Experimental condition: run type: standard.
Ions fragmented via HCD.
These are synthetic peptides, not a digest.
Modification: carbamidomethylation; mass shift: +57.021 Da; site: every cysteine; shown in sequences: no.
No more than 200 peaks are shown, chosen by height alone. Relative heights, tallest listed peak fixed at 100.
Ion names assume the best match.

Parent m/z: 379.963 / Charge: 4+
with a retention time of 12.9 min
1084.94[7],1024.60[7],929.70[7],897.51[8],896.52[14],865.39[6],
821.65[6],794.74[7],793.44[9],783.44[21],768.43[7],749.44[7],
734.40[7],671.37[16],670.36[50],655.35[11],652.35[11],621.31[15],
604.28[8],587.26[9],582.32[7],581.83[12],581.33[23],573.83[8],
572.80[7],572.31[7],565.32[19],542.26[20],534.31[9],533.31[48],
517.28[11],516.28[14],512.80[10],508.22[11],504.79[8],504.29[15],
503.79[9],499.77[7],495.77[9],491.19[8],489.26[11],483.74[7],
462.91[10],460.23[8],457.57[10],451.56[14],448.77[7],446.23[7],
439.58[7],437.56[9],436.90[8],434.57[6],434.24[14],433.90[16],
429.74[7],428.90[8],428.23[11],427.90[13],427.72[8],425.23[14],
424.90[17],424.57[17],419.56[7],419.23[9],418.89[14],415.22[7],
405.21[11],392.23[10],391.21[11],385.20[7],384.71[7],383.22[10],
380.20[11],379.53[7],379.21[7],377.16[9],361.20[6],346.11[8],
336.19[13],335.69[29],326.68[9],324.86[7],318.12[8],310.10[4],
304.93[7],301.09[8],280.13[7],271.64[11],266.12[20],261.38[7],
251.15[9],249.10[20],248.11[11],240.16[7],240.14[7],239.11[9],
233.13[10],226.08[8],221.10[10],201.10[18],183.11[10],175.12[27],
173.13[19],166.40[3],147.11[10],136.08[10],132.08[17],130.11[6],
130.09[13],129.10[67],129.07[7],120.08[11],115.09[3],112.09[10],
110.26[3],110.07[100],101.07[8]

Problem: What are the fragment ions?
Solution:
| m/z | ion |
|---|---|
| 147.11 | y1 +K |
| 533.31 | y4 +TRE |
| 670.36 | y5 +H |
| 335.69 | y5^2+ |
| 783.44 | y6 +I |
| 392.23 | y6^2+ |
| 896.52 | y7 +I |
| 448.77 | y7^2+ |
| 1024.60 | y8 +Q |
| 512.80 | y8^2+ |
| 581.33 | y9^2+ +H |
| 621.31 | b5 |
| 734.40 | b6 +I |
| 457.57 | b11^3+ |
| 129.10 | y1-H2O |
| 130.09 | y1-NH3 |
| 415.22 | y3-NH3 |
| 516.28 | y4-NH3 |
| 652.35 | y5-H2O |
| 326.68 | y5-H2O^2+ |
| 383.22 | y6-H2O^2+ |
| 503.79 | y8-H2O^2+ |
| 504.29 | y8-NH3^2+ |
| 572.31 | y9-H2O^2+ |
| 572.80 | y9-NH3^2+ |
| 604.28 | b5-NH3 |
| 379.21 | internal HQI |
| 508.22 | internal NQHQ |
| 101.07 | Imm-Q |
| 110.07 | Imm-H |
| 112.09 | Imm-R-NH3 |
| 130.11 | y1-H2O 13C |
| 336.19 | y5^2+ 13C |
| 504.79 | y8-NH3^2+ 13C |
| 534.31 | y4 13C |
| 581.83 | y9^2+ 13C |
| 671.37 | y5 13C |

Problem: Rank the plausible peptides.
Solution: LNQHQIIHTREK
Confidence: 99%

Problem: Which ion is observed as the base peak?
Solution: That peak, m/z 110.07, is Imm-H: the immonium ion of histidine.

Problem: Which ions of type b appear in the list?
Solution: b5, b6 and b11.

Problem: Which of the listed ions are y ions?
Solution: y1, y4, y5, y6, y7, y8 and y9.